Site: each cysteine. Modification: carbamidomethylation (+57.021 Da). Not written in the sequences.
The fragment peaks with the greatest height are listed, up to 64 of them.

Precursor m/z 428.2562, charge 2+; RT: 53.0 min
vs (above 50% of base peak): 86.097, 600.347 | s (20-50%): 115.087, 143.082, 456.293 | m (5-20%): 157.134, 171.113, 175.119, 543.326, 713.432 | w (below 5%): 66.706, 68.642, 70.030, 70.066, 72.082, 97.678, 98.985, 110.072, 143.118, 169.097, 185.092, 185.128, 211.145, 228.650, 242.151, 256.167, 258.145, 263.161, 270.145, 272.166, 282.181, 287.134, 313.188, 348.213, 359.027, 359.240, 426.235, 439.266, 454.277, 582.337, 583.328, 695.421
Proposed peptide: AALGSPALR
Match confidence: confident
Elemental formula: C37H66N12O11 | Monoisotopic mass: 854.4974 Da | Error: +0.5 ppm | Share of listed intensity explained: 94% | Cleavages seen: 6 of 8
Fragment annotation: 70.07: imm P, 86.10: imm L/I, 115.09: a2+, 143.08: b2+, 143.12: internal-LG-CO, 157.13: internal-AL-CO, 169.10: internal-PA, 171.11: internal-LG, 175.12: y1+, 185.09: internal-SP, 185.13: internal-AL, 228.65: y4++, 242.15: internal-ALG, 256.17: b3+, 258.15: internal-LGS, 263.16: y5-H2O++, 272.17: y5++, 282.18: internal-PAL, 313.19: b4+, 348.21: y7-H2O++, 359.24: y3+, 439.27: y4-NH3+, 456.29: y4+, 543.33: y5+, 582.34: y6-H2O+, 600.35: y6+, 695.42: y7-H2O+, 713.43: y7+

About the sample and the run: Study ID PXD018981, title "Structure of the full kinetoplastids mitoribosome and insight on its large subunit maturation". The study's record names Leishmania tarentolae and Trypanosoma cruzi cruzi. Digestion protease: trypsin. Data were collected with HCD fragmentation on Q Exactive.